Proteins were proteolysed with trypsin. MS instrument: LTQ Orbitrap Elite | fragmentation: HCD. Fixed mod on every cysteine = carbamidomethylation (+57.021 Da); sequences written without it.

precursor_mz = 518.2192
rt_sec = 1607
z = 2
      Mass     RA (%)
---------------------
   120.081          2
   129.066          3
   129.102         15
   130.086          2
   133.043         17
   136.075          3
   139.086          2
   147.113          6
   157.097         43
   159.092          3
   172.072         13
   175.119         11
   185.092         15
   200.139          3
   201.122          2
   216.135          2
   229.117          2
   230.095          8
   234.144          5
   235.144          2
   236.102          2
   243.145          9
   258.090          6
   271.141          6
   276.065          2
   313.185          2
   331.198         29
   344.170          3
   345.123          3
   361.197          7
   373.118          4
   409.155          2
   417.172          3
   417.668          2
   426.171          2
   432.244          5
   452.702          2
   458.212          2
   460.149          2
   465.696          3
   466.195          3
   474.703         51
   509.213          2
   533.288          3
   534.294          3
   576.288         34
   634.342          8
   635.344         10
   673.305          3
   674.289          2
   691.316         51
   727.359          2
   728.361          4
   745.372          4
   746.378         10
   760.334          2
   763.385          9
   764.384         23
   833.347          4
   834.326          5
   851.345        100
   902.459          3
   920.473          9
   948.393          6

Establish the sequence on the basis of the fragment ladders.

In neutral form, the 2+ precursor at m/z 518.2192 has a mass of 1034.424 Da.

y ladder from the C-terminus, baseline water + proton = 19.018:
y1 175.119: +156.101 = R
y2 361.197: +186.078 = W
y4 576.288: +215.091 = a mass that would fit N + T, or Q + S
y5 691.316: +115.028 = D
y6 851.345: +160.029 = C(+57.02)
y7 948.393: +97.048 = P
Going from the last y ion to the whole peptide (MH+): 87.04 = S

b ladder (N-terminus first), start = proton (1.007):
b2 185.092: +184.085 = a mass that would fit P + S
b3 345.123: +160.031 = C(+57.02)
b4 460.149: +115.026 = D

Putting the steps together: SPCD<215.091>WR. This is not a full sequence.

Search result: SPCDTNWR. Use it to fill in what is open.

The gap of 215.091 is TN, calculated 215.091.
The peptide's calculated mass is 1034.424 Da.

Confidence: very strong
Explained peaks: 133.043 immonium C(cam) | 157.097 a2 | 159.092 immonium W | 175.119 y1 | 185.092 b2 | 230.095 internal-PC-CO | 258.090 internal-PC | 276.065 internal-CD | 344.170 y2-NH3 | 345.123 b3 | 361.197 y2 | 373.118 internal-PCD | 417.172 y6-H2O 2+ | 426.171 y6 2+ | 458.212 y3-NH3 | 460.149 b4 | 465.696 y7-H2O 2+ | 474.703 y7 2+ | 509.213 precursor-H2O 2+ | 576.288 y4 | 673.305 y5-H2O | 674.289 y5-NH3 | 691.316 y5 | 834.326 y6-NH3 | 851.345 y6 | 948.393 y7